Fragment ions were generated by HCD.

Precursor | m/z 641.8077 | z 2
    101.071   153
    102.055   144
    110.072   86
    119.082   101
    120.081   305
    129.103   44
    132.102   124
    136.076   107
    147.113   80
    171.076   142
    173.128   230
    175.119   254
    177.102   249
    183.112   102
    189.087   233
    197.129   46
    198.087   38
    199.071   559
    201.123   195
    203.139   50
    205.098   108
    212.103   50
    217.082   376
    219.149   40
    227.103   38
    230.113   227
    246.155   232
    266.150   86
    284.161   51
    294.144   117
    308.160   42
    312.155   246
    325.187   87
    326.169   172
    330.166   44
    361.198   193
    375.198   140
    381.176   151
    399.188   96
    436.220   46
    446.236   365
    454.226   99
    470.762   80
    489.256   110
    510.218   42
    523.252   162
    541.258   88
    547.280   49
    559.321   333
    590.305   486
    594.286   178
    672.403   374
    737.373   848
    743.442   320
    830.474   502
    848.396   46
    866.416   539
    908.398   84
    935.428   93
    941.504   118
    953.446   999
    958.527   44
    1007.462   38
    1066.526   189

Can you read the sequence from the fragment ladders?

Precursor: m/z 641.8077; charge: 2+; neutral mass: 1281.601 Da.

y ladder from the C-terminus, baseline water + proton = 19.018:
y1 175.119: +156.101 = R
y2 361.198: +186.079 = W
y3 489.256: +128.058 = Q
y4 590.305: +101.049 = T
y5 737.373: +147.068 = F
y6 866.416: +129.043 = E
y7 953.446: +87.030 = S
y8 1066.526: +113.080 = L/I
The last y ion falls 216.08 short of MH+, which corresponds to possibly D + T, or E + S (order not shown)

b series, read from the N-terminus, starting from a proton (1.007):
b2 217.082: +216.075 = possibly D + T, or E + S (order not shown)
b3 330.166: +113.084 = L/I

The steps fix <216.075>LSEFTQWR, where a mass stands for residues that they leave open. I and L are not distinguished.

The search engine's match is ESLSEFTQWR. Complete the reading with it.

The gap of 216.075 is ES, calculated 216.075.
Total: 1281.599 Da calculated, 1281.601 Da from the precursor.

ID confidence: 0.99
Peak assignments:
- 175.119: y1
- 361.198: y2
- 489.256: y3
- 590.305: y4
- 737.373: y5
- 866.416: y6
- 953.446: y7
- 1066.526: y8
- 217.082: b2
- 330.166: b3
- 935.428: y7-H2O
- 199.071: b2-H2O
- 312.155: b3-H2O
- 399.188: b4-H2O
- 102.055: a1
- 189.087: a2
- 173.128: internal SL-CO
- 183.112: internal SL-H2O
- 201.123: internal SL
- 212.103: internal TQ-H2O
- 230.113: internal TQ
- 101.071: imm(Q)
- 120.081: imm(F)